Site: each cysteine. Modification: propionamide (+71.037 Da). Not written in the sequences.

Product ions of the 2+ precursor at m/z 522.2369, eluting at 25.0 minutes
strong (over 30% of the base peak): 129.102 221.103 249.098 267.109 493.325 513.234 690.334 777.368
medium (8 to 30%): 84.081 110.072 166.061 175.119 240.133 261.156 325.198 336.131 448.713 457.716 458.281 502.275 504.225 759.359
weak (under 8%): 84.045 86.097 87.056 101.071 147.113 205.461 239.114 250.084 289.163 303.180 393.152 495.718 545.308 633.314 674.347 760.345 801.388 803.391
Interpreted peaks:
ion	m/z
y1+	175.119
y2+	289.163
y4+	502.275
y5+	633.314
y6+	690.334
y7+	777.368
y8++	457.716
b2+	267.109
y7-H2O+	759.359
y7-NH3+	760.345
y8-H2O++	448.713
b2-H2O+	249.098
b3-H2O+	336.131
b4-H2O+	393.152
a2+	239.114
prec-H2O++	513.234
imm E-H2O	84.045
imm N	87.056
imm H	110.072
Possible sequences:
1. EHSGMNVNR 99%
Modifications: none; Precursor mass error: -2.1 ppm; Backbone bonds with an ion: 7 of 8; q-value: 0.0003; Organism: Homo sapiens; Precursor neutral mass: 1042.459 Da

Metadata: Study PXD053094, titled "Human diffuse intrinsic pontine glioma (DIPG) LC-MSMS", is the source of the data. Sample organism: Homo sapiens. Conditions of this sample: material: anti-Flag immunoprecipitate from whole-cell lysate; extract: Flag affinity pull-down, SDS-PAGE gel bands. Peptides were produced with trypsin as the protease. Fragment spectra were generated by HCD and measured on Q Exactive HF.